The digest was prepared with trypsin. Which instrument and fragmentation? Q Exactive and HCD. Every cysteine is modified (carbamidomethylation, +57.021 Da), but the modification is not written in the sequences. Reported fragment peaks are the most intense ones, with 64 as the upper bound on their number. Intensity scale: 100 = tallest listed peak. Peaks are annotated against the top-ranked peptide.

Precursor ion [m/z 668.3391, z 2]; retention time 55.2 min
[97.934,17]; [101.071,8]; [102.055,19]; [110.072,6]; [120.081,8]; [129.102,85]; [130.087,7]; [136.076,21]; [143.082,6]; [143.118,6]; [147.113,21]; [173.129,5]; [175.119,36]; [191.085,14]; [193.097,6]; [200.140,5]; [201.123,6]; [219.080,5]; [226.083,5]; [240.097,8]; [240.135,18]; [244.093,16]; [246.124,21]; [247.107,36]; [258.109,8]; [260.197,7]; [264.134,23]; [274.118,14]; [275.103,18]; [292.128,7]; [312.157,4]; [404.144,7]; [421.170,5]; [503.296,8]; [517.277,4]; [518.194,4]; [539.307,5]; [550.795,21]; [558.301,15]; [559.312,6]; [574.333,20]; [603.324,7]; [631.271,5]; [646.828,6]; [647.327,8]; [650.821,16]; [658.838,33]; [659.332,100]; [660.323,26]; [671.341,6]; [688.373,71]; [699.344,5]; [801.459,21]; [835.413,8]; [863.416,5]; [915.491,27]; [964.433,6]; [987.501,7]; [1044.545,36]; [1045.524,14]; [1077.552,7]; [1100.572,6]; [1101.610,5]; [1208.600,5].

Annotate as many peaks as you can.
y1 = 175.12 | y4 = 503.30 | y5 = 574.33 | y6 = 688.37 | y7 = 801.46 | y8 = 915.49 | y9 = 1044.55 | b2 = 292.13 | b3 = 421.17 | y6-17 = 671.34 | b2-18 = 274.12 | b2-17 = 275.10 | b3-17 = 404.14 | b4-17 = 518.19 | b5-17 = 631.27 | a1 = 101.07 | a2 = 264.13 | prec-18^2 = 659.33 | internal EN-18 = 226.08 | internal EN = 244.09 | immonium E = 102.06 | immonium Y = 136.08

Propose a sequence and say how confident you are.
QYENINANTIR 0.99